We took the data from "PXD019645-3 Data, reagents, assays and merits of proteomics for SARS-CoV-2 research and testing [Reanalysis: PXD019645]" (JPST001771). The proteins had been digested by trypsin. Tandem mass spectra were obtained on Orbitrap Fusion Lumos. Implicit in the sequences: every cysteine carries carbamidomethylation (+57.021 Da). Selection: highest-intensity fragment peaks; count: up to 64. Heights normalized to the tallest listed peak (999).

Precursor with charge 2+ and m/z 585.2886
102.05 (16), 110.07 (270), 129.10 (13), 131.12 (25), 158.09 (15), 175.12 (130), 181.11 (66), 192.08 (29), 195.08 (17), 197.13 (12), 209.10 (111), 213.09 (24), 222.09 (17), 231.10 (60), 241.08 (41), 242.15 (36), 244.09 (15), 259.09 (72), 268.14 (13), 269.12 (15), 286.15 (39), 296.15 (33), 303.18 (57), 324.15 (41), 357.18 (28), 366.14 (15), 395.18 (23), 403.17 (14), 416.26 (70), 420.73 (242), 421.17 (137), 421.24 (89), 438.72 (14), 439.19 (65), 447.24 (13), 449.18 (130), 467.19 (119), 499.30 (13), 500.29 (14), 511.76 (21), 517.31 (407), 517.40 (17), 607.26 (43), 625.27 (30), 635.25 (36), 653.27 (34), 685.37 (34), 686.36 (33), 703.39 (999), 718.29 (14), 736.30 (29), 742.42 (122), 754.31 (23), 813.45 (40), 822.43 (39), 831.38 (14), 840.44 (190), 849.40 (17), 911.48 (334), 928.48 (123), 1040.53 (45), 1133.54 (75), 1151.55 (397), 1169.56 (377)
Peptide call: EEAHWTIQR
Certainty: very high
Modified residues: none
Elemental formula: C51H76N16O16
Calculated monoisotopic mass: 1168.5625 Da
Precursor error: +0.1 ppm
Bonds covered: 8 of 8
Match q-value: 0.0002
Order not shown by the fragments: none
Fragment ions:
175.12,y1
303.18,y2
416.26,y3
517.31,y4
703.39,y5
840.44,y6
420.73,y6++
911.48,y7
1040.53,y8
259.09,b2
467.19,b4
653.27,b5
754.31,b6
158.09,y1-NH3
286.15,y2-NH3
499.30,y4-H2O
500.29,y4-NH3
685.37,y5-H2O
686.36,y5-NH3
822.43,y6-H2O
447.24,y7-H2O++
511.76,y8-H2O++
241.08,b2-H2O
449.18,b4-H2O
635.25,b5-H2O
736.30,b6-H2O
102.05,a1
231.10,a2
439.19,a4
625.27,a5
181.11,internal AH-CO
209.10,internal AH
242.15,internal IQ
296.15,internal HW-CO
324.15,internal HW
395.18,internal AHW
110.07,H immonium